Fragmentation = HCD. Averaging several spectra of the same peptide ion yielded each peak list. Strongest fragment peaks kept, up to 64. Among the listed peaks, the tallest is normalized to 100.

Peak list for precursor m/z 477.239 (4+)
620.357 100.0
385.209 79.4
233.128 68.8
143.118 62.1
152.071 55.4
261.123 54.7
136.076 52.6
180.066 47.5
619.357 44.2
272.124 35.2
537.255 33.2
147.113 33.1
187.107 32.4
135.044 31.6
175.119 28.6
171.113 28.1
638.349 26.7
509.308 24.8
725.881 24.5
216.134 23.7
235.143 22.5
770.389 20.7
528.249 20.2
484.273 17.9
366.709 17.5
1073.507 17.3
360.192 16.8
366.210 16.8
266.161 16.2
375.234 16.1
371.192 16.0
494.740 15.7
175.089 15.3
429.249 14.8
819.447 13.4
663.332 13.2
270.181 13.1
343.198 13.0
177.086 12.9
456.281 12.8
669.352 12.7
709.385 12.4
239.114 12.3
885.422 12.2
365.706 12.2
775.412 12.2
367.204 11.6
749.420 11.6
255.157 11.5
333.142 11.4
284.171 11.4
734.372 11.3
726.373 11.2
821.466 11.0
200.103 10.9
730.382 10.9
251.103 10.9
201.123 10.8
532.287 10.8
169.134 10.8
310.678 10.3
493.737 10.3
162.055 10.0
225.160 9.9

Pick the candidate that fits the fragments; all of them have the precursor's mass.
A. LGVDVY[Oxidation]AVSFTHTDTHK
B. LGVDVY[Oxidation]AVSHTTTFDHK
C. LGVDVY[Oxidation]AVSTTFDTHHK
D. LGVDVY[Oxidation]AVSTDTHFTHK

Best fit: D
Match counts for b and y ions: 11 for A, 12 for B, 12 for C and 15 for D.

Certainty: high
Interpreted peaks: {"y1+ +K": 147.113, "y2+ +H": 284.171, "y4+ +FT": 532.287, "y5+ +H": 669.352, "y6+ +T": 770.389, "y7+ +D": 885.422, "y8++ +T": 493.737, "y9+ +S": 1073.507, "y9++": 537.255, "b2+ +LG": 171.113, "b3+ +V": 270.181, "b4+ +D": 385.209, "b5+ +V": 484.273, "b6+ +Y[Oxidation]": 663.332, "b7+ +A": 734.372, "y2-H2O+": 266.161, "y3-H2O+": 367.204, "y9-H2O++": 528.249, "a2+": 143.118, "a5+": 456.281, "int GVD": 272.124, "int GVDV": 371.192, "imm Y": 136.076}